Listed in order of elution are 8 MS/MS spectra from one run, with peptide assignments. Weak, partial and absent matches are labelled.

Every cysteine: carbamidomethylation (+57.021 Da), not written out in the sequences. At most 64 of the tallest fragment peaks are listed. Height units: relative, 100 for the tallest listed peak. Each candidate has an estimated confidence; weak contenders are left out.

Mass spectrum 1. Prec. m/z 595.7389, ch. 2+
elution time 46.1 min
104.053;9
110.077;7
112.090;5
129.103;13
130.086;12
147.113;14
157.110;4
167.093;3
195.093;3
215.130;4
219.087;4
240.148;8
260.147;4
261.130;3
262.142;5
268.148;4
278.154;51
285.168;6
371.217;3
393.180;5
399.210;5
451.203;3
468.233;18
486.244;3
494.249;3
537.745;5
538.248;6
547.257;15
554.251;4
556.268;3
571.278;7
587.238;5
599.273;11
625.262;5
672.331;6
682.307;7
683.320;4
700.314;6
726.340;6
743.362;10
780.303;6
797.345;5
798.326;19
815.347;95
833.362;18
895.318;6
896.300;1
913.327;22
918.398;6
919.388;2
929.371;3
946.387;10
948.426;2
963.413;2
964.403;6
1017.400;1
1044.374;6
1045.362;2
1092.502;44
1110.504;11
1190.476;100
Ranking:
1. RQNS[Phospho]MTDMK	firm, 98%
Fragment assignments:
  1190.476 prec+
  815.347 b(7)-H3PO4+
  278.154 y(2)+
  913.327 b(7)+
  468.233 b(4)-H3PO4+
  147.113 y(1)+
  129.103 y(1)-H2O+
  130.086 y(1)-NH3+
  599.273 b(5)-H3PO4+
  946.387 b(8)-H3PO4+
  104.053 immonium M
  700.314 b(6)-H3PO4+
  285.168 b(2)+
  895.318 b(7)-H2O+
  1044.374 b(8)+
  399.210 b(3)+
  393.180 y(3)+
  625.262 y(5)+
  261.130 y(2)-NH3+
  371.217 a(3)+
  896.300 b(7)-NH3+

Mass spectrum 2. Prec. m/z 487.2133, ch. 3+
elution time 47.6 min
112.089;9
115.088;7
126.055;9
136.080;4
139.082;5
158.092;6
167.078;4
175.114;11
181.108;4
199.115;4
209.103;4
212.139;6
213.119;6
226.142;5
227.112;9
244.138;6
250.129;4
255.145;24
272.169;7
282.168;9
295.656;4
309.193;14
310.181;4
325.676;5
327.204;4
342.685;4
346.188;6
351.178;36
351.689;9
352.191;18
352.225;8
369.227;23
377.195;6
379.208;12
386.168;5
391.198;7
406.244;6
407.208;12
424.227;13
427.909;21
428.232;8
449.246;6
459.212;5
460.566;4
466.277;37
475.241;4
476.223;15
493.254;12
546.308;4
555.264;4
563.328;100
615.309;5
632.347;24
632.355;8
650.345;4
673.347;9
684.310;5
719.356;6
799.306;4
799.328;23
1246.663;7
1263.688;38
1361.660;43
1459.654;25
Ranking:
1. RSYS[Phospho]RS[Phospho]PPPPR	good, 95%
Fragment assignments:
  563.328 y(5)+
  466.277 y(4)+
  255.145 y(2)-NH3+
  799.328 b(6)-H3PO4+
  369.227 y(3)+
  352.191 y(3)-NH3+
  476.223 b(4)-H3PO4+
  407.208 b(3)+
  379.208 a(3)+
  227.112 b(2)-NH3+
  282.168 y(5)++
  632.355 y(6)-H3PO4+
  272.169 y(2)+
  449.246 y(4)-NH3+
  244.138 b(2)+
  158.092 y(1)-NH3+
  546.308 y(5)-NH3+

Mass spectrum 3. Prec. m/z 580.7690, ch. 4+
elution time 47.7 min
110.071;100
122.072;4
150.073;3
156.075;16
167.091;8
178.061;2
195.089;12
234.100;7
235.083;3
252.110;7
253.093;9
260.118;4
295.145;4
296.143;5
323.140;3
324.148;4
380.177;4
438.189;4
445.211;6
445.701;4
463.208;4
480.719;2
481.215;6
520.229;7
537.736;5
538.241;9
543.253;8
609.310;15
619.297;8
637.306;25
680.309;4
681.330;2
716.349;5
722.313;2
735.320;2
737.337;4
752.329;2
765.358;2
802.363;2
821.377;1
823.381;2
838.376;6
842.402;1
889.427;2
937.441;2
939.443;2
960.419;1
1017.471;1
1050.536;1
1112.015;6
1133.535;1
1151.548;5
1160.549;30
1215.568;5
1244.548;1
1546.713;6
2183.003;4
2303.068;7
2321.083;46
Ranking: no peptide assigned

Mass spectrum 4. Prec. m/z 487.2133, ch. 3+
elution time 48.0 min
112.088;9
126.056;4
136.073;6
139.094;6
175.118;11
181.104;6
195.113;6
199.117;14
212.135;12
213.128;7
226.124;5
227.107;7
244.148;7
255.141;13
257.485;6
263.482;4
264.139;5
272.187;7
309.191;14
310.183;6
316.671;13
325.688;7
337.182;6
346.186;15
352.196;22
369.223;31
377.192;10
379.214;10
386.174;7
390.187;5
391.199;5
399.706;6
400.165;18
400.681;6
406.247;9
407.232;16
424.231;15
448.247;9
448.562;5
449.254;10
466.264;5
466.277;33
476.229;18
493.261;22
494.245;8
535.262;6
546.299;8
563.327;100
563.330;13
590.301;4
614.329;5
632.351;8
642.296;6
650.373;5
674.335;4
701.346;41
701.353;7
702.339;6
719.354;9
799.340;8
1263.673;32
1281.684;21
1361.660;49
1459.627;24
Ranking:
1. RSYS[Phospho]RS[Phospho]PPPPR	tentative, 45%
2. RS[Phospho]YSRS[Phospho]PPPPR	tentative, 45%
Fragment assignments (top candidate):
  466.277 y(4)+
  369.223 y(3)+
  1459.627 prec+
  352.196 y(3)-NH3+
  476.229 b(4)-H3PO4+
  400.165 b(6)-H3PO4++
  316.671 b(5)-H3PO4++
  563.330 y(5)+
  255.141 y(2)-NH3+
  175.118 y(1)+
  449.254 y(4)-NH3+
  379.214 a(3)+
  112.088 immonium R-NH3
  546.299 y(5)-NH3+
  632.351 y(6)-H3PO4+
  799.340 b(6)-H3PO4+
  136.073 immonium Y

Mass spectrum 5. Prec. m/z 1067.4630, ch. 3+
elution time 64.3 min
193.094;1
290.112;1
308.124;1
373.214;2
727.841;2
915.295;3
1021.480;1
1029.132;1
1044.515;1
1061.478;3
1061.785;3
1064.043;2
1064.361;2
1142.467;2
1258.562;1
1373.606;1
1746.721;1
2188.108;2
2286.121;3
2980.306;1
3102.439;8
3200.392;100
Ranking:
1. GYSFDDDDPFGTGPFKPSKPSTETSS[Phospho]PTR	tentative, 55%
2. GYSFDDDDPFGTGPFKPSKPSTETS[Phospho]SPTR	speculative, 10%
3. GYSFDDDDPFGTGPFKPSKPS[Phospho]TETSSPTR	speculative, 10%
4. GYSFDDDDPFGTGPFKPSKPSTET[Phospho]SSPTR	speculative, 5%
Fragment assignments (top candidate):
  2286.121 y(21)+
  1061.785 prec-NH3+++
  1061.478 prec-H2O+++
  915.295 b(8)+
  727.841 y(13)++
  2188.108 y(21)-H3PO4+
  373.214 y(3)+
  1142.467 y(10)+
  1044.515 y(10)-H3PO4+
  2980.306 y(27)+
  1373.606 y(25)++
  193.094 a(2)+
  308.124 b(3)+
  1746.721 b(16)+
  290.112 b(3)-H2O+
  1021.480 y(19)++
  1258.562 y(23)++

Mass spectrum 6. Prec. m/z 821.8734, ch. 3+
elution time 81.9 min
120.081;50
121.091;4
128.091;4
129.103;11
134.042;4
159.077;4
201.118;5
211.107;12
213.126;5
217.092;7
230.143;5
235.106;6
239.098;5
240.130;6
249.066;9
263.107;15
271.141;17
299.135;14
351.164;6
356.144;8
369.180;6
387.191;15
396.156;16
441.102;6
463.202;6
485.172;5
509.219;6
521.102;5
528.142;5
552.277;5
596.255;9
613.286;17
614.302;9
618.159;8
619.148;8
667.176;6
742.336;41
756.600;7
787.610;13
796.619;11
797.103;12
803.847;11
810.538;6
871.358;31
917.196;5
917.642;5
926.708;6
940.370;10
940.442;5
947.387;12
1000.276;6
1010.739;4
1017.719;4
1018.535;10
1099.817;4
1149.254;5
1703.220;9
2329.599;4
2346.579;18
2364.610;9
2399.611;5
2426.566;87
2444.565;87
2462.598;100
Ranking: none found

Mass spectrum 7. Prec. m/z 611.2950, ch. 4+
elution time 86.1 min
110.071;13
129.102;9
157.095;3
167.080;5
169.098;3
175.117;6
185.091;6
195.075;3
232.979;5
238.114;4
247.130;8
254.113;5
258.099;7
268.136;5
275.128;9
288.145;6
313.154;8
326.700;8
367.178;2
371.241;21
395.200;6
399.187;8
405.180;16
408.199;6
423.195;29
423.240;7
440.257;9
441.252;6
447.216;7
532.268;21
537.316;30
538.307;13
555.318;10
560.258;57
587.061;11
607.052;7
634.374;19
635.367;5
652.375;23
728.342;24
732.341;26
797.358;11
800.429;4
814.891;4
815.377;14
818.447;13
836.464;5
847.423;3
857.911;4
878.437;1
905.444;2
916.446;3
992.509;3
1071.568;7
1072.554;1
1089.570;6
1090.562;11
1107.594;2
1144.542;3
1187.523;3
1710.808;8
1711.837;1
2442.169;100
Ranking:
1. [Acetyl]-AATHHPASPTGGKPSSPSPPS[Phospho]PVR	good, 85%
2. [Acetyl]-AATHHPASPTGGKPSS[Phospho]PSPPSPVR	speculative, 5%
3. [Acetyl]-AATHHPASPTGGKPSSPS[Phospho]PPSPVR	speculative, 5%
Fragment assignments (top candidate):
  560.258 b(5)+
  537.316 y(5)-H3PO4+
  423.195 b(4)+
  732.341 y(6)+
  728.342 b(7)+
  371.241 y(3)+
  634.374 y(6)-H3PO4+
  815.377 b(8)+
  110.071 immonium H
  818.447 y(8)-H3PO4+
  797.358 b(8)-H2O+
  440.257 y(4)-H3PO4+
  1710.808 b(18)+
  399.187 b(8)-H2O++
  1089.570 y(11)-H3PO4+
  395.200 a(4)+
  408.199 b(8)++
  175.117 y(1)+
  185.091 b(2)+
  167.080 b(2)-H2O+
  857.911 y(17)++
  157.095 a(2)+
  1187.523 y(11)+
  169.098 int PA
  916.446 y(8)+
  992.509 y(10)-H3PO4+

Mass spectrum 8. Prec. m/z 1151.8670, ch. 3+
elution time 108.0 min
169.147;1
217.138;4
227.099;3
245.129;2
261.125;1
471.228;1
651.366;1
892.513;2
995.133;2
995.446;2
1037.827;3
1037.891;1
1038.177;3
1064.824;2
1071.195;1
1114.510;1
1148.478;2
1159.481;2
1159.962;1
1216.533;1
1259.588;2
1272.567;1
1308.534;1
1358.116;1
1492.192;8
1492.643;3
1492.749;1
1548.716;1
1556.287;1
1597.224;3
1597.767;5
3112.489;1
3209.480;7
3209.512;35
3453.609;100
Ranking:
1. LMPEPTAVALLYAQQQQQLM[Oxidation]HDNM[Oxidation]GS[Phospho]GIEK	speculative, 35%
2. LMPEPTAVALLY[Phospho]AQQQQQLM[Oxidation]HDNM[Oxidation]GSGIEK	speculative, 25%
Fragment assignments (top candidate):
  3453.609 prec+
  3209.512 b(29)-H3PO4+
  1492.192 y(26)++
  3209.480 y(28)+
  217.138 a(2)+
  245.129 b(2)+
  1159.481 y(19)++
  471.228 b(4)+
  1272.567 y(21)++

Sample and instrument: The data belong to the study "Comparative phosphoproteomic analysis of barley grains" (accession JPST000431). The study asks how abscisic acid signalling through protein phosphorylation changes during after-ripening, when barley seed dormancy is lost. Phosphoproteomes of embryos from barley grains were compared. Conditions of this sample: organism: Hordeum vulgare; material: seed embryo; extract: phosphopeptide enrichment (HAMMOC). The digest was prepared with trypsin. Spectra from TripleTOF 5600.